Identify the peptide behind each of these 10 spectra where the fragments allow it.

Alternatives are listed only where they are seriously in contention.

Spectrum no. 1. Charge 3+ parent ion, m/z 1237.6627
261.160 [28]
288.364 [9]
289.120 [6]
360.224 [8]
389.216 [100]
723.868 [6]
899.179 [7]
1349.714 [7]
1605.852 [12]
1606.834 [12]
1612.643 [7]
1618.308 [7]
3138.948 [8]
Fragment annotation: 360.22 (y4) | 261.16 (b2 +FI) | 389.22 (b3 +Q) | 1605.85 (b14-H2O) | 1606.83 (b14-NH3)
Top hit: FIQLPYNLAYSEALLLKNQTVGADTMTILEAAAK
Chance of being right: 60%
Not ruled out: none

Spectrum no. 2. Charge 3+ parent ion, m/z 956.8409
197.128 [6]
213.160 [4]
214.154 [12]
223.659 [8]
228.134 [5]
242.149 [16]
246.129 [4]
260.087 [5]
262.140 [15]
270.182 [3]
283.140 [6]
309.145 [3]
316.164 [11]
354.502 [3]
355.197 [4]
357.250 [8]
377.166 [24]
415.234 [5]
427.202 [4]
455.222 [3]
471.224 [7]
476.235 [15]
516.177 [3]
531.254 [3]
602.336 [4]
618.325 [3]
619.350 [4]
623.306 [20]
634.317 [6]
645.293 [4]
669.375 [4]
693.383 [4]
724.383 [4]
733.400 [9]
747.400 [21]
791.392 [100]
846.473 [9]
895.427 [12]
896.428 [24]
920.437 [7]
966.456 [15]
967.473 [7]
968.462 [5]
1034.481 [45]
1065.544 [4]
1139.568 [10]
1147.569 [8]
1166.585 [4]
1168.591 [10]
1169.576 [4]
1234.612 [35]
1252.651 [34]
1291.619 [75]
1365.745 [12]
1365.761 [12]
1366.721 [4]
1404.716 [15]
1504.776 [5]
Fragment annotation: 262.14 (y2 +DK) | 377.17 (y3 +D) | 476.24 (y4 +V) | 623.31 (y5 +F) | 791.39 (y7 +PA) | 920.44 (y8 +E) | 1034.48 (y9 +N) | 1147.57 (y10 +L) | 1234.61 (y11 +S) | 1291.62 (y12 +G) | 1404.72 (y13 +I) | 242.15 (b2 +QL) | 619.35 (b5 +YTI) | 733.40 (b7 +GG) | 1139.57 (b10 +KDY) | 1252.65 (b11 +L) | 1365.75 (b12 +I) | 618.33 (b11-NH3(2+)) | 724.38 (b13-NH3(2+)) | 214.15 (a2) | 213.16 (internal-IV) | 228.13 (internal-LN) | 270.18 (internal-VIG) | 316.16 (internal-PAF) | 415.23 (internal-PAFV) | 645.29 (internal-PAFVDD)
Top hit: QLYTIGGKDYLIVIGSLNEPAFVDDK
Chance of being right: 98%
Not ruled out: none
Mods: none; Theoretical neutral mass: 2867.4957 Da; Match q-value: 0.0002

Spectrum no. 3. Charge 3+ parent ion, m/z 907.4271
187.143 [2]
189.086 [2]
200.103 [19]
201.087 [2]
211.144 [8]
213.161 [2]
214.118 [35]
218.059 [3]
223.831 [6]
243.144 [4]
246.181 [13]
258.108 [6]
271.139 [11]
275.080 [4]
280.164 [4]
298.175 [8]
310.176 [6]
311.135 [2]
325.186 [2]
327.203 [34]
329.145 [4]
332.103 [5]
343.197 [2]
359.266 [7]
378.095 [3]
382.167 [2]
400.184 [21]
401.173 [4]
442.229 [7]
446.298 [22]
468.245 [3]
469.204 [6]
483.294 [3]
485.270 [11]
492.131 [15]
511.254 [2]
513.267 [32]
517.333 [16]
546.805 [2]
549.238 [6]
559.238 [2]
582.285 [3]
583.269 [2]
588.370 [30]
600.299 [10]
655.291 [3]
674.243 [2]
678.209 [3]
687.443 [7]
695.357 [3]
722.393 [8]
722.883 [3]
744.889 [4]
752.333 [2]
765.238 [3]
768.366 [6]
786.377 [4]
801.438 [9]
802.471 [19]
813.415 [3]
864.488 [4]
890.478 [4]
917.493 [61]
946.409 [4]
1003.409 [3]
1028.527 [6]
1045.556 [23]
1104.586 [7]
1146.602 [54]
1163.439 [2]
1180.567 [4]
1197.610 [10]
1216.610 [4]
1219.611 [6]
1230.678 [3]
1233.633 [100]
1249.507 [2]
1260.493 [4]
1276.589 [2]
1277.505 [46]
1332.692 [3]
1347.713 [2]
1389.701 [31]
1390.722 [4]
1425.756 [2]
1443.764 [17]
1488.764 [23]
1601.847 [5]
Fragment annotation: 246.18 (y2 +VK) | 359.27 (y3 +L) | 446.30 (y4 +S) | 517.33 (y5 +A) | 588.37 (y6 +A) | 687.44 (y7 +V) | 802.47 (y8 +D) | 917.49 (y9 +D) | 1045.56 (y10 +Q) | 1146.60 (y11 +T) | 1233.63 (y12 +S) | 1443.76 (y14 +PL) | 722.39 (y14(2+)) | 200.10 (b3 +AAG) | 271.14 (b4 +A) | 400.18 (b5 +E) | 513.27 (b6 +L) | 600.30 (b7 +S) | 786.38 (b8 +W) | 946.41 (b9 +C[Carbamidomethyl]) | 1277.51 (b12 +GC[Carbamidomethyl]N) | 1028.53 (y10-NH3) | 1216.61 (y12-NH3) | 1425.76 (y14-H2O) | 382.17 (b5-H2O) | 582.29 (b7-H2O) | 768.37 (b8-H2O) | 1260.49 (b12-NH3) | 243.14 (a4) | 485.27 (a6) | 1249.51 (a12) | 189.09 (internal-ST) | 201.09 (internal-AE) | 211.14 (internal-PL) | 213.16 (internal-LV) | 218.06 (internal-C[Carbamidomethyl]G) | 258.11 (internal-GAE) | 275.08 (internal-C[Carbamidomethyl]N) | 280.16 (internal-PLS-H2O) | 298.18 (internal-PLS) | 325.19 (internal-NPL) | 329.15 (internal-AGAE) | 332.10 (internal-GC[Carbamidomethyl]N) | 343.20 (internal-AASL) | 492.13 (internal-C[Carbamidomethyl]GC[Carbamidomethyl]N)
Top hit: AAGAELSWC[Carbamidomethyl]GC[Carbamidomethyl]NPLSTQDDVAASLVK
Chance of being right: 99%
Not ruled out: none
Mods: carbamidomethylation on C9 and carbamidomethylation on C11; Theoretical neutral mass: 2719.2582 Da; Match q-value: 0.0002

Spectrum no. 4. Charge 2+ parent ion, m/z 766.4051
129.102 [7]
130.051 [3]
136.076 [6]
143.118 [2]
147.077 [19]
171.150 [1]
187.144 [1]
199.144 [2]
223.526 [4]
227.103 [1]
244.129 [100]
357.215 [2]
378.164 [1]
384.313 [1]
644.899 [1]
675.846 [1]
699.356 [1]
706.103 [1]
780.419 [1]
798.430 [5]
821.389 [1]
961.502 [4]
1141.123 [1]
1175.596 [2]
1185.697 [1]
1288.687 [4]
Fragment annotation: 147.08 (y1 +Q) | 244.13 (y2 +P) | 357.22 (y3 +L) | 199.14 (b2 +VV) | 699.36 (b7) | 798.43 (b8 +V) | 961.50 (b9 +Y) | 1175.60 (b11 +VD) | 1288.69 (b12 +L) | 130.05 (y1-NH3) | 227.10 (y2-NH3) | 780.42 (b8-H2O) | 171.15 (a2) | 378.16 (internal-YVD) | 136.08 (imm Y)
Top hit: VVEKDGAVYVDLPQ
Chance of being right: 99%
Not ruled out: none
Mods: none; Theoretical neutral mass: 1530.7930 Da; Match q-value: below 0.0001

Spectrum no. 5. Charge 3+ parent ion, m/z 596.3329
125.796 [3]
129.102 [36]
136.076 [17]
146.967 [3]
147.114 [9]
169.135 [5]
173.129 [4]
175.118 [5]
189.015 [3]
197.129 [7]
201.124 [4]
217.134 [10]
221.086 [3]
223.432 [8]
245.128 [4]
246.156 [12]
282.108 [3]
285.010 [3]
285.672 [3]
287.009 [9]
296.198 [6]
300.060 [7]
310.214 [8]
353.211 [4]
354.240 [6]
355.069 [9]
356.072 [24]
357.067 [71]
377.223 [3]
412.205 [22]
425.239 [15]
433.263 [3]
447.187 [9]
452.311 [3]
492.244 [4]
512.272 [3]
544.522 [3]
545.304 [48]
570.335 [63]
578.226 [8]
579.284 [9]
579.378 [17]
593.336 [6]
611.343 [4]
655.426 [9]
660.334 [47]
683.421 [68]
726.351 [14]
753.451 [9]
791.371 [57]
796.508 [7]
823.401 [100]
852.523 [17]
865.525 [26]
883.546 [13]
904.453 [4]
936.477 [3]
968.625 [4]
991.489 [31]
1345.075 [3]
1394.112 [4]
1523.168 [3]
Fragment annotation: 175.12 (y1 +R) | 246.16 (y2 +A) | 545.30 (y5 +GLE) | 660.33 (y6 +D) | 791.37 (y7 +M) | 904.45 (y8 +L) | 991.49 (y9 +S) | 570.34 (b5) | 285.67 (b5(2+)) | 683.42 (b6 +L) | 796.51 (b7 +L) | 883.55 (b8 +S) | 865.53 (b8-H2O) | 433.26 (b8-H2O(2+)) | 655.43 (a6) | 173.13 (internal-LS-CO) | 201.12 (internal-LS)
Top hit: RVVSQLLSLMDGLEAR
Chance of being right: 99%
Not ruled out: none
Mods: none; Theoretical neutral mass: 1785.9771 Da; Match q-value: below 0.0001

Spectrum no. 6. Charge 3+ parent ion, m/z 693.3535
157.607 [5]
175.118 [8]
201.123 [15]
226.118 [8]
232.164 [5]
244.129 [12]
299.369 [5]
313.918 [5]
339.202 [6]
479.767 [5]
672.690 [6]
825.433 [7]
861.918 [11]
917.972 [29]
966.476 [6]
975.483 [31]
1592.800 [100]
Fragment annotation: 175.12 (y1 +R) | 825.43 (y6) | 1592.80 (y13) | 917.97 (y15(2+) +IE) | 975.48 (y16(2+) +D) | 244.13 (b2 +KD) | 966.48 (y16-H2O(2+)) | 226.12 (b2-H2O) | 339.20 (b3-H2O)
Top hit: KDIEPEAWAGRYPYQVR
Chance of being right: 90%
Not ruled out: none
Mods: none; Theoretical neutral mass: 2077.0381 Da; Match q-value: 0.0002

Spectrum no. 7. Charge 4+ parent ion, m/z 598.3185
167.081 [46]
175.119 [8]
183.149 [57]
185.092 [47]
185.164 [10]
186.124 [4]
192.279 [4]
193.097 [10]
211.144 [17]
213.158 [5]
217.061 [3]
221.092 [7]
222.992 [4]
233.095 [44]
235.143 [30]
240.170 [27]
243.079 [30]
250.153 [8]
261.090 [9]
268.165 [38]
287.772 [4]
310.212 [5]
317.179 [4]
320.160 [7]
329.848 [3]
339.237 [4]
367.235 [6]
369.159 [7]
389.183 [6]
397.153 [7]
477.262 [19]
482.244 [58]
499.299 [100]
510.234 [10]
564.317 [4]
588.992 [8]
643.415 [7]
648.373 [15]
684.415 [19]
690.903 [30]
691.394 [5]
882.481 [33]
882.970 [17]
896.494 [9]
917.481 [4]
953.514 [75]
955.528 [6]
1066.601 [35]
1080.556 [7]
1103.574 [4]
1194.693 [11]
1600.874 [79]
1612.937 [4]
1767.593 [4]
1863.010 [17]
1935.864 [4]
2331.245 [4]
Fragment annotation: 175.12 (y1 +R) | 499.30 (y4 +PQV) | 250.15 (y4(2+)) | 684.42 (y6 +GK) | 896.49 (y8 +PD) | 953.51 (y9 +G) | 477.26 (y9(2+)) | 1066.60 (y10 +I) | 1194.69 (y11 +K) | 690.90 (y13(2+) +SV) | 1600.87 (y15 +GY) | 882.48 (y16(2+) +Y) | 1863.01 (y17 +V) | 261.09 (b2 +EM) | 243.08 (b2-H2O) | 397.15 (b4-H2O) | 510.23 (b5-H2O) | 233.10 (a2) | 183.15 (internal-PI-CO) | 185.16 (internal-IV-CO) | 186.12 (internal-GK) | 193.10 (internal-YG-CO) | 211.14 (internal-PI) | 213.16 (internal-IV) | 221.09 (internal-YG) | 268.17 (internal-GPI) | 310.21 (internal-PIV) | 320.16 (internal-VYG) | 367.24 (internal-GPIV)
Top hit: EMGPIVYGYSVKIGPDGKPQVR
Chance of being right: 99%
Not ruled out: none
Mods: none; Theoretical neutral mass: 2389.2464 Da; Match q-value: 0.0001

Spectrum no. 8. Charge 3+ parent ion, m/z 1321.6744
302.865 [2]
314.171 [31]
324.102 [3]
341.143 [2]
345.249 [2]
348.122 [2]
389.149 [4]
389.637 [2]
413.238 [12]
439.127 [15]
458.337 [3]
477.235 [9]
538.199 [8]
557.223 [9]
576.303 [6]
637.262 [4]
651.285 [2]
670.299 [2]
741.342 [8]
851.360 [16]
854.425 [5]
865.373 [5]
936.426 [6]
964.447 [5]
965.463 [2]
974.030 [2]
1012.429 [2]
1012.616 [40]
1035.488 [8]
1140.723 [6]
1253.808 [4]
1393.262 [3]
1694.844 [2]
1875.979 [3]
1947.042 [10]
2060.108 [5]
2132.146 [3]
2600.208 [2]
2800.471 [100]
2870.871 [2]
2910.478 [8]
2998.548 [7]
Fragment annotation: 345.25 (y3 +VVK) | 458.34 (y4 +L) | 1012.62 (y10) | 1140.72 (y11 +K) | 1253.81 (y12 +L) | 1947.04 (y18) | 974.03 (y18(2+)) | 2060.11 (y19 +I) | 2800.47 (y26) | 314.17 (b3 +VDV) | 413.24 (b4 +V) | 576.30 (b5 +Y) | 851.36 (b7 +C[Carbamidomethyl]D) | 964.45 (b8 +I) | 1035.49 (b9 +A) | 2910.48 (y27-H2O) | 324.10 (internal-YC[Carbamidomethyl]) | 341.14 (internal-QPD) | 389.15 (internal-C[Carbamidomethyl]DI) | 439.13 (internal-YC[Carbamidomethyl]D) | 477.24 (internal-DVVY) | 538.20 (internal-VYC[Carbamidomethyl]D) | 557.22 (internal-PDQTD) | 670.30 (internal-PDQTDI)
Top hit: VDVVYC[Carbamidomethyl]DIAQPDQTDIAIANC[Carbamidomethyl]NAYLKPGGVMLLVVK
Chance of being right: 90%
Not ruled out: none
Mods: carbamidomethylation on C6 and carbamidomethylation on C21; Theoretical neutral mass: 3961.9992 Da; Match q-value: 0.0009

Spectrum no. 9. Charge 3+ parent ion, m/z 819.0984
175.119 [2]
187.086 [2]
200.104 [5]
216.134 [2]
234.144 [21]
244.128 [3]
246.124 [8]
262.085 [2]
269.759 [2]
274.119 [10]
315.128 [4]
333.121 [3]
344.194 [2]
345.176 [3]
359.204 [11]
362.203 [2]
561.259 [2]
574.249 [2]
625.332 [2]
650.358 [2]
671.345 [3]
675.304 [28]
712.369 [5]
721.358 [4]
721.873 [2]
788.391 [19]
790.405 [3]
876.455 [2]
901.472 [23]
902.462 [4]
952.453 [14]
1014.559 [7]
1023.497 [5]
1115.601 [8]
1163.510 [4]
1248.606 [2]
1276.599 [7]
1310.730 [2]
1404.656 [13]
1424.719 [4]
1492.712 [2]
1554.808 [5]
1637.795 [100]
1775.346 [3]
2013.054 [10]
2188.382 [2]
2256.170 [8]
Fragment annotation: 175.12 (y1 +R) | 359.20 (y3 +SP) | 561.26 (y5 +SD) | 675.30 (y6 +N) | 788.39 (y7 +I) | 901.47 (y8 +L) | 1014.56 (y9 +I) | 1115.60 (y10 +T) | 2013.05 (y18) | 2256.17 (y20 +DK) | 200.10 (b2 +AQ) | 315.13 (b3 +D) | 721.36 (b13(2+)) | 1554.81 (b14 +I) | 1424.72 (b13-NH3) | 712.37 (b13-H2O(2+))
Top hit: AQDKDAVRVEEVTILINSDSPR
Chance of being right: 99%
Not ruled out: none
Mods: none; Theoretical neutral mass: 2454.2714 Da; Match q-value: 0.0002

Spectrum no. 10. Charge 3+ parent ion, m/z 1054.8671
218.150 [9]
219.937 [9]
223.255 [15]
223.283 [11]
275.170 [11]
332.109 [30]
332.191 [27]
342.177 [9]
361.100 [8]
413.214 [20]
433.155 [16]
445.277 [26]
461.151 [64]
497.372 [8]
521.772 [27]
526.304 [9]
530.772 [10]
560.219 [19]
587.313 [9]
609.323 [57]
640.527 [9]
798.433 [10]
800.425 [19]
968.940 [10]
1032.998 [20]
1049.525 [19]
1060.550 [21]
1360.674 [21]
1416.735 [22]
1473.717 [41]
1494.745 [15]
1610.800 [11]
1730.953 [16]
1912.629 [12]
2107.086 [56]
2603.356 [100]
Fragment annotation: 218.15 (y2 +AK) | 275.17 (y3 +G) | 332.19 (y4 +G) | 445.28 (y5 +L) | 2603.36 (y22) | 332.11 (b3 +TDD) | 461.15 (b4 +E) | 560.22 (b5 +V) | 526.30 (y10-H2O(2+)) | 433.16 (a4)
Top hit: TDDEVLNQEAFRTWQFIRLPEELGGAK
Chance of being right: 90%
Not ruled out: none
Mods: none; Theoretical neutral mass: 3161.5782 Da; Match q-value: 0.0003

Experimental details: The sample was sourced from Nitrososphaera viennensis EN76. Proteins were proteolysed with trypsin. The instrument was Q Exactive Plus. The software merged each recognised isotope cluster into one peak at charge 1.